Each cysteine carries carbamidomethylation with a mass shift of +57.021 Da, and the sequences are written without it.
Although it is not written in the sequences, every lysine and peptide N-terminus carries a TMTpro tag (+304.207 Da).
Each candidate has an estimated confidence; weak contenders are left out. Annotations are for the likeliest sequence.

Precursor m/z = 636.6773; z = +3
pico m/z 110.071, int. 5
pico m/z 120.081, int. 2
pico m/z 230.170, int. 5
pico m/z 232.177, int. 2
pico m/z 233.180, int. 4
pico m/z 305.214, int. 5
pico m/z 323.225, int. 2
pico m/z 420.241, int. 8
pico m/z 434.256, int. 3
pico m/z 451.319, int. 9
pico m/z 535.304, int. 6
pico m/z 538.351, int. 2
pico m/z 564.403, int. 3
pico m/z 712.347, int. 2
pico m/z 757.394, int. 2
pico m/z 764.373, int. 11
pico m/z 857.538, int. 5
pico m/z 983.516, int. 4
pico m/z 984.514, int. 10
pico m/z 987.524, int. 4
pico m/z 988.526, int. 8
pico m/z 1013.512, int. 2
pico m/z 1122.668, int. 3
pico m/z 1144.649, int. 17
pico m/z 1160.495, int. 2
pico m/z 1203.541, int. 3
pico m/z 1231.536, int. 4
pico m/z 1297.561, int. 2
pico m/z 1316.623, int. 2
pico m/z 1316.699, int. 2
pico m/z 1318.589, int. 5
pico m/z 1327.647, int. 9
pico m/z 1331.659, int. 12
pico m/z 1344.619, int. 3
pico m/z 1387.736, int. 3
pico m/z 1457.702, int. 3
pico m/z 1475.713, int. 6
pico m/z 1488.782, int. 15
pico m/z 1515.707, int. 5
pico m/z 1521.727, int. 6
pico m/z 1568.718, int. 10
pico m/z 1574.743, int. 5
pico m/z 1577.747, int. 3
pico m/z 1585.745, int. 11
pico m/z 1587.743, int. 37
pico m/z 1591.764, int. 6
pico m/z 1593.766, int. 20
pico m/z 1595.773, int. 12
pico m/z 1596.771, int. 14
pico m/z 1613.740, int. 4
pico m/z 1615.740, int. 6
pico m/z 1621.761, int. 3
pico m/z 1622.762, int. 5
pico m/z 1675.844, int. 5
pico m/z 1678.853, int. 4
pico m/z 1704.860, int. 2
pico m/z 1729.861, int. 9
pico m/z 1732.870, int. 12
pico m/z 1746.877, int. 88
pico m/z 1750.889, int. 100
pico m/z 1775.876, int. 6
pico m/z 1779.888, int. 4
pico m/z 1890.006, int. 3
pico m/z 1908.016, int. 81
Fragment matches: 451.32 -> y1, 564.40 -> y2, 1144.65 -> y8, 1316.70 -> y10, 1387.74 -> y11, 1488.78 -> y12, 420.24 -> b1, 764.37 -> b5, 1160.50 -> b9, 1231.54 -> b10, 1344.62 -> b11, 1457.70 -> b12, 1203.54 -> a10, 1316.62 -> a11, 1908.02 -> precursor, 305.21 -> tag ion
Peptide: DTAGDASESALLK with a sodium ion in place of a proton (+21.982 Da); the site is not settled
Reliability: about even, 40%

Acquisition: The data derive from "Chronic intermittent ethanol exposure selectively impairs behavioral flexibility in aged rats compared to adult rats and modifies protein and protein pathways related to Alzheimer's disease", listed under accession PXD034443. The sample was taken from Rattus norvegicus. Sample conditions: material: hippocampus; time: aged (70 weeks old at start); tmt mix: ethanol gavage and water gavage rats; fraction: 17. Enzyme used for proteolysis: trypsin. Spectra were acquired on Q Exactive HF.